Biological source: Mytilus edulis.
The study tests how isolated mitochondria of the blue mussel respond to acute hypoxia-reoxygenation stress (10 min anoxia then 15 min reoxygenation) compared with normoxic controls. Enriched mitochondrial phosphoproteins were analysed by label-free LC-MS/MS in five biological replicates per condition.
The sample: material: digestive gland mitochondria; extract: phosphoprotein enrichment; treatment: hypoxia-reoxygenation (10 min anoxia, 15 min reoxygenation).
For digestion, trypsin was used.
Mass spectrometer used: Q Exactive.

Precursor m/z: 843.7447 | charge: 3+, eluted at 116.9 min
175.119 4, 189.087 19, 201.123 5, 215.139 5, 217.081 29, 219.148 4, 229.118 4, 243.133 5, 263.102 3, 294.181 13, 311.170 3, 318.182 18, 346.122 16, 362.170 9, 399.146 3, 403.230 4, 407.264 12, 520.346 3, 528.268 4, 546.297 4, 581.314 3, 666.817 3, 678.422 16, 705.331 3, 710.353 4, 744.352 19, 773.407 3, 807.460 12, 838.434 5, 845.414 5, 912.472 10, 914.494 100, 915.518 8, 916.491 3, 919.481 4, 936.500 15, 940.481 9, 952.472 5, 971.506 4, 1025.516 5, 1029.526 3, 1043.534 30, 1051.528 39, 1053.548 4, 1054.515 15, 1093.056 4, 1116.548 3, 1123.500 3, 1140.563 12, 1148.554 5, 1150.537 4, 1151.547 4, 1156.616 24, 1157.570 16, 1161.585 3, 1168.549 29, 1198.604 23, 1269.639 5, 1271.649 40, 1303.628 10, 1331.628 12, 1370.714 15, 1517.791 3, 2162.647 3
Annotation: 189.09 a2; 215.14 internal TL; 217.08 b2; 243.13 internal EI; 263.10 internal FD; 294.18 y2; 311.17 internal PVN; 346.12 b3; 407.26 y3; 520.35 y4; 678.42 y6; 744.35 b6; 807.46 y7; 912.47 a8; 919.48 y8-NH3; 936.50 y8; 940.48 b8; 971.51 y16 2+; 1051.53 y9; 1054.52 b9; 1140.56 a10; 1148.55 y19-NH3 2+; 1150.54 b10-H2O; 1151.55 b10-NH3; 1168.55 b10; 1198.60 y10; 1303.63 a11; 1331.63 b11
Best candidate: SEEIERPVNNYFDEEGTLLFK
Confidence: 99%
Modifications: none
Monoisotopic mass: 2528.2071 Da
Share of listed intensity explained: 49%
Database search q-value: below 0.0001
Observed mass: 2528.212 Da
Order not fixed by the main ion series: S1-E2, I4-E5, P7-V8, G16-T17, F20-K21